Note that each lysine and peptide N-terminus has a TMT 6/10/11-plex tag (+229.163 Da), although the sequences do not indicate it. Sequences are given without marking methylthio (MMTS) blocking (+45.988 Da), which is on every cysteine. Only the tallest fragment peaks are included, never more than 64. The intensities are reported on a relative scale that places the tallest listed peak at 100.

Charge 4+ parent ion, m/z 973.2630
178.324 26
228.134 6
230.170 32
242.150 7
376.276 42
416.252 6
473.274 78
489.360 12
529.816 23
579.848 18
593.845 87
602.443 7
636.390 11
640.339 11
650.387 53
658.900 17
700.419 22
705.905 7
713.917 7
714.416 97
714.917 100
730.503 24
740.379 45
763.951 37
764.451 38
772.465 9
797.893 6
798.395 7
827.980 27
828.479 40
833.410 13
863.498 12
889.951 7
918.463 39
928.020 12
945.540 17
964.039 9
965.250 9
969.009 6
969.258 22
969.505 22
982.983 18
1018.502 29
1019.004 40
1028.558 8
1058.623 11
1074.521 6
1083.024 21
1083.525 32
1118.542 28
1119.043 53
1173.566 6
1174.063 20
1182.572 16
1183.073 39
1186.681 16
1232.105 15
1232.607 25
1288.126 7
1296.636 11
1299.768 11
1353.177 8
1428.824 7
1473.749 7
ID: EKNDLQLQVQAEAEGLADAEERCDQLIK, probability 0.99
Monoisotopic mass: 3889.0170 Da
Share of listed intensity explained: 89%
From protein: Myosin-2 (Myh2, G3UW82)
Residues: 890-917
Organism: Mus musculus
Precursor neutral mass: 3889.023 Da
Residues whose order the peaks leave open: E1-D4, A19-E20, E21-D24
Interpreted peaks: 228.134 -> internal-QV; 230.170 -> tag ion; 242.150 -> internal-LQ; 376.276 -> y1; 473.274 -> b4(2+); 489.360 -> y2; 529.816 -> b5(2+); 593.845 -> b6(2+); 602.443 -> y3; 640.339 -> y8(2+); 650.387 -> b7(2+); 700.419 -> internal-KNDL; 705.905 -> b8-NH3(2+); 714.416 -> b8(2+); 714.917 -> b8(2+) 13C; 730.503 -> y4; 740.379 -> y10(2+); 763.951 -> b9(2+); 764.451 -> b9(2+) 13C; 797.893 -> y11(2+); 798.395 -> y11(2+) 13C; 827.980 -> b10(2+); 828.479 -> b10(2+) 13C; 833.410 -> y12(2+); 863.498 -> b11(2+); 889.951 -> y13(2+); 918.463 -> y14(2+); 928.020 -> b12(2+); 945.540 -> b4; 969.009 -> prec-NH3(4+); 969.258 -> prec-NH3(4+) 13C; 969.505 -> prec-NH3(4+) 13C2; 982.983 -> y15(2+); 1018.502 -> y16(2+); 1019.004 -> y16(2+) 13C; 1058.623 -> b5; 1083.024 -> y17(2+); 1083.525 -> y17(2+) 13C; 1118.542 -> y18(2+); 1119.043 -> y18(2+) 13C; 1173.566 -> y19-H2O(2+); 1174.063 -> y19-NH3(2+); 1182.572 -> y19(2+); 1183.073 -> y19(2+) 13C; 1186.681 -> b6; 1232.105 -> y20(2+); 1232.607 -> y20(2+) 13C; 1299.768 -> b7

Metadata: Taxon: Mus musculus. Conditions of this sample: strain: C57BL/6J; material: quadriceps muscle; extract: TiO2 phosphopeptide enrichment (acetyl-lysine flow-through); sex: male; mixed groups: young, aged, aged + Corylin, pooled reference. The protein sample was treated with trypsin for digestion. Mass spectrometer: Orbitrap Fusion Lumos.